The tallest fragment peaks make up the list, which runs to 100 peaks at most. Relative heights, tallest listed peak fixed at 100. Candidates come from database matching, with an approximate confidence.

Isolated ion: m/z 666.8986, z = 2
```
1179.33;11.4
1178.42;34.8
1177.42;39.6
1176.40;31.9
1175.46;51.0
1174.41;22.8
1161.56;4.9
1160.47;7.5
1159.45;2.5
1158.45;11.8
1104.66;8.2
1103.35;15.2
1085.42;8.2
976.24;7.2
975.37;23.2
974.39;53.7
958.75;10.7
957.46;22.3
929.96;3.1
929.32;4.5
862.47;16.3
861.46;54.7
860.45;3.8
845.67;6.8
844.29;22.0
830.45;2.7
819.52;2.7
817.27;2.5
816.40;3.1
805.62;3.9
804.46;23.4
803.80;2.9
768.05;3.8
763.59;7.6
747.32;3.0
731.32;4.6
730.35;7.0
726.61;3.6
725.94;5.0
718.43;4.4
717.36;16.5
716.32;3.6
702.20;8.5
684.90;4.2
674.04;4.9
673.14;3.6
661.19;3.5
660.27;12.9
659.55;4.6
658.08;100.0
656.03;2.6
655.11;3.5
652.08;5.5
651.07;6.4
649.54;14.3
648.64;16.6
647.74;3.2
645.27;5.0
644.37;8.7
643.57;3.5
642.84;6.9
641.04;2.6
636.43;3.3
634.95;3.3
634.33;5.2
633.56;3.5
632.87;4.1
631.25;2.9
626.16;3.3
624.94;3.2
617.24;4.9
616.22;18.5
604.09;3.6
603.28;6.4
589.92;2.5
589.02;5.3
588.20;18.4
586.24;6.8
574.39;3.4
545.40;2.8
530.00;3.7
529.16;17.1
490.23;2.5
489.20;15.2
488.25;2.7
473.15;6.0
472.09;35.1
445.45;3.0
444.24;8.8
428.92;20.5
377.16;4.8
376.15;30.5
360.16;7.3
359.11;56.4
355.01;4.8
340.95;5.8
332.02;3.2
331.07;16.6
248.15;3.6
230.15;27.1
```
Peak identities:
m/z 376.15: y1 +K[+229.1629]
m/z 489.20: y2 +L
m/z 603.28: y3 +N
m/z 660.27: y4 +G
m/z 717.36: y5 +G
m/z 804.46: y6 +S
m/z 861.46: y7 +G
m/z 974.39: y8 +L
m/z 359.11: b1 +[+229.1629]-E
m/z 472.09: b2 +L
m/z 529.16: b3 +G
m/z 616.22: b4 +S
m/z 730.35: b6 +GG
m/z 844.29: b7 +N
m/z 586.24: y3-NH3
m/z 331.07: a1
m/z 444.24: a2
m/z 588.20: a4
m/z 957.46: b8 or y8-NH3
m/z 658.08: precursor-H2O 2+
m/z 360.16: b1 isotope
m/z 377.16: y1 isotope
m/z 473.15: b2 isotope
m/z 490.23: y2 isotope
m/z 530.00: b3 isotope
m/z 617.24: b4 isotope
m/z 661.19: y4 isotope
m/z 718.43: y5 isotope
m/z 805.62: y6 isotope
m/z 862.47: y7 isotope
m/z 975.37: y8 isotope
Peptide: [+229.1629]-ELGSGGNLK[+229.1629] (0.85) or [+229.1629]-ELGSGGNIK[+229.1629] (0.10)
The I/L forms fit the peaks equally well.
Precursor mass error: +0.9 ppm
Intensity explained: 53%
Residues the ladder does not order: none

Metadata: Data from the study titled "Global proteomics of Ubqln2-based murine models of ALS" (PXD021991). Organisms in this study: Homo sapiens and Mus musculus. Urea lysis, reduction/alkylation, methanol-chloroform precipitation, LysC/trypsin digestion, TMT10-plex labelling, basic-pH reversed-phase fractionation (12 fractions), nanoLC C18 with SPS-MS3 on an Orbitrap Fusion. Experimental condition: material: hippocampus; tmt channels: Ubqln2 knockout and wild type littermates mixed; method: TMT10-plex SPS-MS3, Orbitrap Fusion; fraction: 6. Digested with trypsin. Method used for fragmentation: CID. Low-resolution MS/MS; allow 0.5 m/z on fragment masses.